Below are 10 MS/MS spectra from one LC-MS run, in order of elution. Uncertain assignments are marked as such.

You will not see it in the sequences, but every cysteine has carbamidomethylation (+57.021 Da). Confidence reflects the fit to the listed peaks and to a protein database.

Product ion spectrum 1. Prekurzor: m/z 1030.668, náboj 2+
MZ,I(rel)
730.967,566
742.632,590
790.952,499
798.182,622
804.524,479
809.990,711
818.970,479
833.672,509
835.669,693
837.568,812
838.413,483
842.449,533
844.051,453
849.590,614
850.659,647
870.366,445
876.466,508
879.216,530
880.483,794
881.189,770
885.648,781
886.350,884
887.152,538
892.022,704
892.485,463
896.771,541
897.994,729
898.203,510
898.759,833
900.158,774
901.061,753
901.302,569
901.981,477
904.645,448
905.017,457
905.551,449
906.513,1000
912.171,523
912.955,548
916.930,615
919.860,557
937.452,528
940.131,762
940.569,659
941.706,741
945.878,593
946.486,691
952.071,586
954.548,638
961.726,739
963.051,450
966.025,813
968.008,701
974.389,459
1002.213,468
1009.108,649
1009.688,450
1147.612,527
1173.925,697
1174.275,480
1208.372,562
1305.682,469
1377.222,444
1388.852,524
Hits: unknown
Observed mass: 2059.321 Da

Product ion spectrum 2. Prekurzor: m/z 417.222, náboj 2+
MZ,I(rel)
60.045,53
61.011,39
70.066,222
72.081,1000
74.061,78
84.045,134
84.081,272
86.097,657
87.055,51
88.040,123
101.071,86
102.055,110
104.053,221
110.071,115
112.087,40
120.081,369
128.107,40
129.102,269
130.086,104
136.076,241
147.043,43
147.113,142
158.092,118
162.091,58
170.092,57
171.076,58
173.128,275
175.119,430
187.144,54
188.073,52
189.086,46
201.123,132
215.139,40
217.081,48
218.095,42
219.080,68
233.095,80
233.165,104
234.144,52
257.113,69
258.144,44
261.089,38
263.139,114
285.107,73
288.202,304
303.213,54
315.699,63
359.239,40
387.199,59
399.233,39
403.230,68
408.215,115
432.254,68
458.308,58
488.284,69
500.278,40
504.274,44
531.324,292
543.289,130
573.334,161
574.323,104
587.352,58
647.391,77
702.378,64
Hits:
1. SEISELR - 40%
2. SEITDLR - 15%
More than one peptide fits the precursor and some of the fragments.
Observed mass: 832.429 Da
Peaks accounted for (first sequence):
* 86.097 = immonium L/I
* 175.119 = y1
* 288.202 = y2
* 84.045 = immonium E-H2O
* 158.092 = y1-NH3
* 408.215 = precursor-H2O^2
* 102.055 = immonium E
* 60.045 = a1
* 217.081 = b2
* 189.086 = a2
* 504.274 = y4
* 112.087 = immonium R-NH3
* 399.233 = y3-H2O

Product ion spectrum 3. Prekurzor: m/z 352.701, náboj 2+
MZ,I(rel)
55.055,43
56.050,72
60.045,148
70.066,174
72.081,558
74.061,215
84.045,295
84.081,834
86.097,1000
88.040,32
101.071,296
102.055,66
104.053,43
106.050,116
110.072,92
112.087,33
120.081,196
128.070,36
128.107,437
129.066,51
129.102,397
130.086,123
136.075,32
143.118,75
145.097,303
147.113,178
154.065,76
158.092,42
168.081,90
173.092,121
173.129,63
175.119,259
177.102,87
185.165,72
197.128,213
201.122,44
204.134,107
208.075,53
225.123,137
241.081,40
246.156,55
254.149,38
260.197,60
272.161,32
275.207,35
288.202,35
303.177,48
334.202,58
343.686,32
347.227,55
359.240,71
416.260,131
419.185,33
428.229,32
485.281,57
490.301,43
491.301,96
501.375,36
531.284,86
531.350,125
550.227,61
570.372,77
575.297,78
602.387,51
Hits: no peptide assigned
Observed mass: 703.387 Da

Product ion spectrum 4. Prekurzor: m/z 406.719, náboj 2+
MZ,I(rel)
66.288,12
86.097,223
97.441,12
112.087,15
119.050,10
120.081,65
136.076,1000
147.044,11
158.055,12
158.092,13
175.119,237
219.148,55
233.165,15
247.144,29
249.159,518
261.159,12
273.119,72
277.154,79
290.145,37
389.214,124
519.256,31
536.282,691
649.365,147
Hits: no reliable match
Observed mass: 811.423 Da

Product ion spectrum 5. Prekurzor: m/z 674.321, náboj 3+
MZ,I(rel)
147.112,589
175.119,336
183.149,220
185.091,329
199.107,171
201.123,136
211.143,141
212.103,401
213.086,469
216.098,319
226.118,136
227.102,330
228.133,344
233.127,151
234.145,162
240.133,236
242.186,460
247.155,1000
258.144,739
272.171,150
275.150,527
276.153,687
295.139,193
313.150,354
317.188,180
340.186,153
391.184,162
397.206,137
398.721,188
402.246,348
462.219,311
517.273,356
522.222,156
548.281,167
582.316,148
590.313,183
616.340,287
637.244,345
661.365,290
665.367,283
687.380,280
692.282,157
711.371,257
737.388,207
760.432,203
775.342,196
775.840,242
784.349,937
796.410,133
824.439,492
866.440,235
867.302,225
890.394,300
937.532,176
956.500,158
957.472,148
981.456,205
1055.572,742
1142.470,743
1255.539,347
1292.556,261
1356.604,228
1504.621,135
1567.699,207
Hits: none found
Observed mass: 2019.941 Da

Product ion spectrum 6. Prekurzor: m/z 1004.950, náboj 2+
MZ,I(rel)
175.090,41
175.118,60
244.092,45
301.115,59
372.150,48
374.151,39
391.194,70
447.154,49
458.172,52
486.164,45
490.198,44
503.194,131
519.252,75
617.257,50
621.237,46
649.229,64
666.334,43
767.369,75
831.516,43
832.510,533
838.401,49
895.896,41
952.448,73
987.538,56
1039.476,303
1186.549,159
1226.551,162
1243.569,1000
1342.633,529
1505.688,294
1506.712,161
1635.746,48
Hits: no peptide assigned
Observed mass: 2007.885 Da
Part of the spectrum fits: MAGNEYVGFSNATFQSER, charge 2, m/z 1004.45; its peaks: y1 175.118, b4 374.151, y3 391.194, b5 503.194, y4 519.252, y6 767.369, y7 838.401, y8 952.448, y9 1039.476, y10 1186.549, y11 1243.569, y12 1342.633

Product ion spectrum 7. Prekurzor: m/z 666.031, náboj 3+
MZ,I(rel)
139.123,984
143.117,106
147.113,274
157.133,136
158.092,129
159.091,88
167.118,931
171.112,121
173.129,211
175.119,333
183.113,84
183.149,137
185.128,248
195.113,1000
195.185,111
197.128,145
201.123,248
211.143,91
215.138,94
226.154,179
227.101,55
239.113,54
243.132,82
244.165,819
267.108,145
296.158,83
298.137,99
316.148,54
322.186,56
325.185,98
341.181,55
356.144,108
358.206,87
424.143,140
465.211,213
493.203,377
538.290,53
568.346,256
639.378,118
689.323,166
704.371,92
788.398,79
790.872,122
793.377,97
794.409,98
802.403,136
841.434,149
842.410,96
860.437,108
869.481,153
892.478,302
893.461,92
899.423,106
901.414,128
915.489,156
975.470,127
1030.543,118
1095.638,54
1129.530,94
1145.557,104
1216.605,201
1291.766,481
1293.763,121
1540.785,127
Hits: none found
Observed mass: 1995.071 Da

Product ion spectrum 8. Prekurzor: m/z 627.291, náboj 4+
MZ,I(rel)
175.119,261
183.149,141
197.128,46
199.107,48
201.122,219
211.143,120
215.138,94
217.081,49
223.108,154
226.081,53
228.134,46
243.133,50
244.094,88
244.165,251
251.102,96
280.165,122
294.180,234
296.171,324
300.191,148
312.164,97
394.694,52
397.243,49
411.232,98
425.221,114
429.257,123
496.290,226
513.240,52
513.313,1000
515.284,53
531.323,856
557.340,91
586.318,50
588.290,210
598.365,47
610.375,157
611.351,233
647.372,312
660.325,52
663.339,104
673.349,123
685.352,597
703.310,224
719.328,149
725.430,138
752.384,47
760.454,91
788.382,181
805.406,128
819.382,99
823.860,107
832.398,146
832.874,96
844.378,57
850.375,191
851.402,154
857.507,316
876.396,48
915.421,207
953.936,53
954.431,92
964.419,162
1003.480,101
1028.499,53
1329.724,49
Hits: unknown
Observed mass: 2505.135 Da

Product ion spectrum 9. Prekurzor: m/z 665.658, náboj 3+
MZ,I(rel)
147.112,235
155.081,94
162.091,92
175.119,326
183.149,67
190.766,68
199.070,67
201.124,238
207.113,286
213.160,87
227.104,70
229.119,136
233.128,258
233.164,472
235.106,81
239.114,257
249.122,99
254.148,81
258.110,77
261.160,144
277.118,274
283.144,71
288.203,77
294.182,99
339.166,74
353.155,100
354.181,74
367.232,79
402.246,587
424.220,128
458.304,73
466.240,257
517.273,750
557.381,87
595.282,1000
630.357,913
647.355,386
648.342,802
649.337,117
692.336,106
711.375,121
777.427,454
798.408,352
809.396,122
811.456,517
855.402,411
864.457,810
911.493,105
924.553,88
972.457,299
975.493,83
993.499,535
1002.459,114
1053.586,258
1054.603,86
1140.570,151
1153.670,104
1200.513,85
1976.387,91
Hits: unknown
Observed mass: 1993.952 Da

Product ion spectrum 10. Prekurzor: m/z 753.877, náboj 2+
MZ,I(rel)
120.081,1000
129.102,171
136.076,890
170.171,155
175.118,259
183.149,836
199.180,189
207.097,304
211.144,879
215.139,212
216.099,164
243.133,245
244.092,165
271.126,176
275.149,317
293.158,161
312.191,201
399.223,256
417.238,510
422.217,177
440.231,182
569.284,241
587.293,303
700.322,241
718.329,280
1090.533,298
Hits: no reliable match
Observed mass: 1505.739 Da

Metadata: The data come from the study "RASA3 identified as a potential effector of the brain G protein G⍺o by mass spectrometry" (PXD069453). Origin (species): Mus musculus. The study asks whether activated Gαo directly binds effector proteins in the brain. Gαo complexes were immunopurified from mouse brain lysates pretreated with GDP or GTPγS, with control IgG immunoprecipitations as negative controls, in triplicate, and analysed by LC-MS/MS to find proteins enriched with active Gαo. Experimental condition: material: whole brain lysate immunoprecipitate; treatment: control IgG IP; extract: gel plug in-gel tryptic digest. Cleaved with trypsin. Tandem mass spectra were obtained on Q Exactive Plus.